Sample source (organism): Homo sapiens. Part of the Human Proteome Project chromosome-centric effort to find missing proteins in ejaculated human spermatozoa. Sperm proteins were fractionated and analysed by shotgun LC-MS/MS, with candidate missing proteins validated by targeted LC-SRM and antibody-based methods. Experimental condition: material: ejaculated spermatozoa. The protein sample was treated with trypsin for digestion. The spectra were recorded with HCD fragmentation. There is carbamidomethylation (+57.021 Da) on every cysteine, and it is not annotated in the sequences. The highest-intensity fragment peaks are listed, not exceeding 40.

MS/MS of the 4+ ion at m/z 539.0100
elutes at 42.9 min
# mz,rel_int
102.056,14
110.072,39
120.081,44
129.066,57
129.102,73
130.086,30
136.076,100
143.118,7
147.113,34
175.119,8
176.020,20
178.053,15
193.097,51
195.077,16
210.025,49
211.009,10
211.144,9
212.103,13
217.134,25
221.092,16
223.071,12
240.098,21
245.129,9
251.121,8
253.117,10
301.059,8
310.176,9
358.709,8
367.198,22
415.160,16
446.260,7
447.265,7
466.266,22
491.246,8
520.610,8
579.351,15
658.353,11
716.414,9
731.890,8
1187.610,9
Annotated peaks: y1 +K 147.113; y2 +Y 310.176; y3 +G 367.198; y4 +V 466.266; y5 +L 579.351; y6 +H 716.414; y6++ 358.709; y10 1187.610; y11++ +K 658.353; y12++ +F 731.890; y13+++ +P 520.610; y1-H2O 129.102; y1-NH3 130.086; a1 102.056; int GY-CO 193.097; int PF-CO 217.134; int GY 221.092; int PF 245.129; Imm-H 110.072; Imm-F 120.081; Imm-Y 136.076
Ranking:
* EQ(deam)GYDPFKEDLNHLVGYK (0.55)
* EQGYDPFKEDLNHLVGYK picked at isotope +1 (0.40)
A deamidated peptide is hard to tell from a heavier isotope of the unmodified one.
Protein: Nucleotide triphosphate diphosphatase NUDT15 (NUDT15, Q9NV35)
Residues: 143-160
Precursor neutral mass: 2152.011 Da